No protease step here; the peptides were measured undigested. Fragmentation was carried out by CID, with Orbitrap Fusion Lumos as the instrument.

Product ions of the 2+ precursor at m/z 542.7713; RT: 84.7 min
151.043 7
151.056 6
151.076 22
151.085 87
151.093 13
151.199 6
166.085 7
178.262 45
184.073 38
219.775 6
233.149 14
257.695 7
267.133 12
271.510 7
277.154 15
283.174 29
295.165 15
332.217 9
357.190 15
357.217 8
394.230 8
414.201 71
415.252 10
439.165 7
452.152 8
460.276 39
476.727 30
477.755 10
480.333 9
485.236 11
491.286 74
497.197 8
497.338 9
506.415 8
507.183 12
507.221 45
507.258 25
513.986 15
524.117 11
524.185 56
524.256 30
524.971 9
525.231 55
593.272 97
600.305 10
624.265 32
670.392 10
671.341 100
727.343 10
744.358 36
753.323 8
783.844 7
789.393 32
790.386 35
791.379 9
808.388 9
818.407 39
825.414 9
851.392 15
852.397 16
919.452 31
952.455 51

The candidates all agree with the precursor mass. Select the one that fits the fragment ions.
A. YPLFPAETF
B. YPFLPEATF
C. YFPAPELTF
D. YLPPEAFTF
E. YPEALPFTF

D fits best. For the b and y ions, the match counts are 4 for A, 4 for B, 4 for C, 10 for D and 6 for E.

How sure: confident, 99%
Ions assigned: 166.09 = y1 | 267.13 = y2 | 277.15 = b2 | 414.20 = y3 | 485.24 = y4 | 600.31 = b5 | 671.34 = b6 | 790.39 = y7-H2O | 808.39 = y7 | 818.41 = b7 | 919.45 = b8
Probable second peptide in the scan: FFDDVGAVTL [z=2] - 233.15 = y2 | 332.22 = y3 | 460.28 = y5 | 624.27 = b5 | 789.39 = y8 | 851.39 = b8